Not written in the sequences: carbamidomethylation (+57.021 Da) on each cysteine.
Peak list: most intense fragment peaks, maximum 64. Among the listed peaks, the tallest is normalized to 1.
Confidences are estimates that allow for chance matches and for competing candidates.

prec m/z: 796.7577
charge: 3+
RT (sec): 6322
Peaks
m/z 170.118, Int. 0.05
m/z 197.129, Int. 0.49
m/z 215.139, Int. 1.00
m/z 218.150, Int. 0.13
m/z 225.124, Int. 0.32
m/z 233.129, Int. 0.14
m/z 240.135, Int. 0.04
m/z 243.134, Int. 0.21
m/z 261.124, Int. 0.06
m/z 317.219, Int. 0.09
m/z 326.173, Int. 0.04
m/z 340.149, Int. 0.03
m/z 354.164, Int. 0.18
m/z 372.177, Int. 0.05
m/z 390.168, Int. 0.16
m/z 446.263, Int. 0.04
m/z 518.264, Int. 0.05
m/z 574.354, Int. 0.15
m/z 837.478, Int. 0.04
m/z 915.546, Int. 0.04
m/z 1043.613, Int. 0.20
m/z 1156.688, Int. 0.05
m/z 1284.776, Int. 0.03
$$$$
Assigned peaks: 218.150: y2 +AK | 317.219: y3 +V | 446.263: y4 +E | 574.354: y5 +K | 915.546: y8 +ELV | 1043.613: y10 +GA | 1156.688: y11 +I | 1284.776: y12 +K | 837.478: y15 2+ +PYE | 243.134: b2 +EI | 372.177: b3 +E | 225.124: b2-H2O | 354.164: b3-H2O | 215.139: a2 | 233.129: internal PY-CO | 261.124: internal PY | 390.168: internal PYE | 518.264: internal PYEK
Leading candidate: EIELDDPYEKIGAELVKEVAK (near certain)
Modified residues: none; Calculated mass: 2387.2472 Da; Explained intensity: 82%; Backbone bonds with an ion: 11 of 20; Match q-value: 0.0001; Observed mass: 2387.251 Da; Residues the ladder does not order: E1-I2, L4-D6, P7-E9, G12-A13, E14-V16, A20-K21

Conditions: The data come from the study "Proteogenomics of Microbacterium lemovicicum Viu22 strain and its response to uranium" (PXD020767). This sample is of Microbacterium sp. LEw-1055 origin. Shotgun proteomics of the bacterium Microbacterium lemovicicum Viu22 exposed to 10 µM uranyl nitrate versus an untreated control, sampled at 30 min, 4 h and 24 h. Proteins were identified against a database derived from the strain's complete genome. Experimental condition: strain: Viu22. The proteins underwent trypsin digestion. Instrument | Q Exactive HF.